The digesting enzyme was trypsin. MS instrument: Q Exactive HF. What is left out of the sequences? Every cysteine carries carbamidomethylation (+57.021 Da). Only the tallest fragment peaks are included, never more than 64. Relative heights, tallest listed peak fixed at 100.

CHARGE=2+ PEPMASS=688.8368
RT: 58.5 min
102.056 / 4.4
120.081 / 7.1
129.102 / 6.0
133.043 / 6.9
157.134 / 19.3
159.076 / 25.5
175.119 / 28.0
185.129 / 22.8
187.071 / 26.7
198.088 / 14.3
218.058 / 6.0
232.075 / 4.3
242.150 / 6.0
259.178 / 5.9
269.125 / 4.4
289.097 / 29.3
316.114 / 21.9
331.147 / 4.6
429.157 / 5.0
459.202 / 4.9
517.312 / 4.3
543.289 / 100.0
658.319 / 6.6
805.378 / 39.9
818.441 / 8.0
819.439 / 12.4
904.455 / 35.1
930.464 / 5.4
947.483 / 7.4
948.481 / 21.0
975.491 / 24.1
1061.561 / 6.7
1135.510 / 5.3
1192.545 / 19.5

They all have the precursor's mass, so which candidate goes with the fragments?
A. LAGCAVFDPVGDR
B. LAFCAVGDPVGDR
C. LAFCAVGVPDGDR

LAGCAVFDPVGDR, option A.

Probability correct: 99%
Fragment ions:
  120.081 Imm-F
  133.043 Imm-C(cam)
  157.134 a2
  175.119 y1
  185.129 b2
  218.058 GC internal
  232.075 CA internal
  242.150 b3
  289.097 AGC internal
  331.147 CAV internal
  543.289 y5
  658.319 y6
  805.378 y7
  904.455 y8
  975.491 y9
  1135.510 y10
  1192.545 y11